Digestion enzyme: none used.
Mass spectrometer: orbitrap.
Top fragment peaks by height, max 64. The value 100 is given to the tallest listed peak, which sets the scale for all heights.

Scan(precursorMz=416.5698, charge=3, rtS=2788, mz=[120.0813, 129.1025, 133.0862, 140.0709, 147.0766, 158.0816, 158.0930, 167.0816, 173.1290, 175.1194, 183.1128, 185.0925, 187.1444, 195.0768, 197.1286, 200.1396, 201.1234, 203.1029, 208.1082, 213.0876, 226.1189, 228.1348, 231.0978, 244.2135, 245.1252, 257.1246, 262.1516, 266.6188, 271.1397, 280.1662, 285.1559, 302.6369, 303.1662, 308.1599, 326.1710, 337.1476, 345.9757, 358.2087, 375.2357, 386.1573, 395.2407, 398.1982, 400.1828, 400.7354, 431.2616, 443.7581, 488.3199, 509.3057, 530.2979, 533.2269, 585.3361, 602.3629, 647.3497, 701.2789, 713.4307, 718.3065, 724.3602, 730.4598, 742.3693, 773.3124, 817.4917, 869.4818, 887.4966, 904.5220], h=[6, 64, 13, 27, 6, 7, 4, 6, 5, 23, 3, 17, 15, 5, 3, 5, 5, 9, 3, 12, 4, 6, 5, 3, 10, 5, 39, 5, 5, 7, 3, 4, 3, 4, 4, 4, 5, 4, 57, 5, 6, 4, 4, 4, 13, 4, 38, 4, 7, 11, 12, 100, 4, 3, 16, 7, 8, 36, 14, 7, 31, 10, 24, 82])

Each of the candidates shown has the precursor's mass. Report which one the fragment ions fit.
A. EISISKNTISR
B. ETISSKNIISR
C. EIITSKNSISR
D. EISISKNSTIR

B, peptide ETISSKNIISR. b and y ion matches: 3 for A, 10 for B, 3 for C and 1 for D.

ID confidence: 99%
Peak assignments: y1 +R at 175.1194, y2 +S at 262.1516, y3 +I at 375.2357, y4 +I at 488.3199, y5 +N at 602.3629, y6 +K at 730.4598, y7 +S at 817.4917, y8 +S at 904.5220, y9++ +I at 509.3057, b2 +ET at 231.0978, y1-NH3 at 158.0930, y2-NH3 at 245.1252, y3-NH3 at 358.2087, y5-NH3 at 585.3361, y6-NH3 at 713.4307, y7-NH3++ at 400.7354, y8-NH3 at 887.4966, y8-H2O++ at 443.7581, b2-H2O at 213.0876, b3-H2O at 326.1710, b7-H2O at 742.3693, a2 at 203.1029, IS-CO internal at 173.1290, IS-H2O internal at 183.1128, NI-CO internal at 200.1396, IS internal at 201.1234, NI internal at 228.1348, SSK-H2O internal at 285.1559, SSK internal at 303.1662